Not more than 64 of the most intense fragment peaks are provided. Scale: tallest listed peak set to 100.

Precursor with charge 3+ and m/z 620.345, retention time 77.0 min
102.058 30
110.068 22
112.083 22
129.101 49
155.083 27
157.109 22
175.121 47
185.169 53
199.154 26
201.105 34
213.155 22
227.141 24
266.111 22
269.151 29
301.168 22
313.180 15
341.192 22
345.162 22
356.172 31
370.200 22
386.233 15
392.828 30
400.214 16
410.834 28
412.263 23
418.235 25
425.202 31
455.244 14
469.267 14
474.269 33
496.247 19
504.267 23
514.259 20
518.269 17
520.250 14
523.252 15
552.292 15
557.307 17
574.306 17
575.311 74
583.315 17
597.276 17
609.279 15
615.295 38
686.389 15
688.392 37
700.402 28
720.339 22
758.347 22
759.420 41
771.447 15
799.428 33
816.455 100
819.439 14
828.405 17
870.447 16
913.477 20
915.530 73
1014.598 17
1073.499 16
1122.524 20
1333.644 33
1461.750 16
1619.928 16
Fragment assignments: y1 = 175.121, y4 = 474.269, y5 = 575.311, y6 = 688.392, y8 = 816.455, y9 = 915.530, y10 = 1014.598, y1-18 = 157.109, y3-17 = 400.214, y5-18 = 557.307, y8-17 = 799.428
Proposed sequence: VITGSGASATVVGALTGLER
Certainty: 90%
Modifications: none | Theoretical neutral mass: 1858.0160 Da | Backbone bonds with an ion: 7 of 19 | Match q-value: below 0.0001 | Protein: D-3-phosphoglycerate dehydrogenase (Cgl1284, Q8NQY7) | Protein positions: 419-438 | Residues the ladder does not order: V1-T10, G13-A14, G17-E19

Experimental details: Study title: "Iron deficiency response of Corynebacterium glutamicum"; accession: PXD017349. The sample derives from Corynebacterium glutamicum ATCC 13032. Sample conditions: strain: ATCC 13032; genotype: wild type; material: cells; medium: glucose minimal medium; time: late exponential phase; treatment: regular iron; dose: 36 µM iron. Proteins were digested with trypsin. MS used: TripleTOF 6600.